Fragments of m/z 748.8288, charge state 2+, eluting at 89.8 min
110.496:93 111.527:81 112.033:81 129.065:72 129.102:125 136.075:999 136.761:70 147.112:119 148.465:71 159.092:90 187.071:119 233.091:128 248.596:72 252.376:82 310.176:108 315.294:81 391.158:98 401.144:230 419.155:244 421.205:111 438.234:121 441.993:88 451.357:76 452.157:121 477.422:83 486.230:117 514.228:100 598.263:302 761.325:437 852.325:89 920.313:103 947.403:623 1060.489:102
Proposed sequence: EGYSIWYC[Carbamidomethyl]QYK
Match confidence: almost certain, 99%
Formula: C70H93N15O20S | Explained intensity: 67% | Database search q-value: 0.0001 | Protein match: Eukaryotic translation elongation factor 1 gamma (EEF1G, A0A671VRW6) | Location: 329-339 | Taxon: Sparus aurata | Precursor neutral mass: 1495.643 Da
Annotated peaks:
- 147.112: y1
- 310.176: y2
- 438.234: y3
- 598.263: y4
- 761.325: y5
- 947.403: y6
- 1060.489: y7
- 187.071: b2
- 129.102: y1-H2O
- 421.205: y3-NH3
- 419.155: b4-H2O
- 452.157: int YC[Carbamidomethyl]Q
- 136.075: immonium Y
- 159.092: immonium W

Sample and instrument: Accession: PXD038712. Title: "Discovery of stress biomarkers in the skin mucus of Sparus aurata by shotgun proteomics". Species: Sparus aurata. Sample details: material: skin mucus; treatment: hypoxia. Peptides were produced with trypsin as the protease. Instrument | Q Exactive.